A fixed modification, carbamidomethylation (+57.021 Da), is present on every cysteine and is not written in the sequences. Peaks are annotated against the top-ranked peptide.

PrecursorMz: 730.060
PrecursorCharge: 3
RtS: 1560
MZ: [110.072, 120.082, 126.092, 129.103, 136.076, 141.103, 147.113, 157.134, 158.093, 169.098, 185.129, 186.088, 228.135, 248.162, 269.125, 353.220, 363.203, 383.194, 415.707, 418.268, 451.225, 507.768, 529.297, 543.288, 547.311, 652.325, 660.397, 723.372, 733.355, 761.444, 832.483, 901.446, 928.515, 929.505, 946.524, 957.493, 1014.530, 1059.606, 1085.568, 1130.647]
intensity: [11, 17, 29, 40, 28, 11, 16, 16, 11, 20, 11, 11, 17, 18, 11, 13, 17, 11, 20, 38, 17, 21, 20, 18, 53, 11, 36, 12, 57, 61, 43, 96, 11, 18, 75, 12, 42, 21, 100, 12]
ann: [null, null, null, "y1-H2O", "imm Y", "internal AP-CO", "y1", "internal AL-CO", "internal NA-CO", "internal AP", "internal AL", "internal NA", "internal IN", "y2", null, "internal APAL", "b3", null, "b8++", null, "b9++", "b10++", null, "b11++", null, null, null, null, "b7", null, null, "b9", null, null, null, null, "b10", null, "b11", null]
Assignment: KYAPDSAPALAINATIEK[Malonyl]TK
Match confidence: 0.70
Lower-ranked matches: KYAPDSAPALAINATIEKTK[Malonyl], 0.20
Too few site-determining ions to place the modification firmly.
Precursor neutral mass: 2187.158 Da

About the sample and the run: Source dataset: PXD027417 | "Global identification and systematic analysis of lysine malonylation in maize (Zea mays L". Sample source (organism): Zea mays. Sample details: strain: Qingnong-11; material: young leaves; time: four-leaf stage; setting: greenhouse, 25 °C; extract: anti-malonyllysine antibody enrichment of tryptic peptides. The sample was digested using trypsin. Setup: Q Exactive Plus, HCD.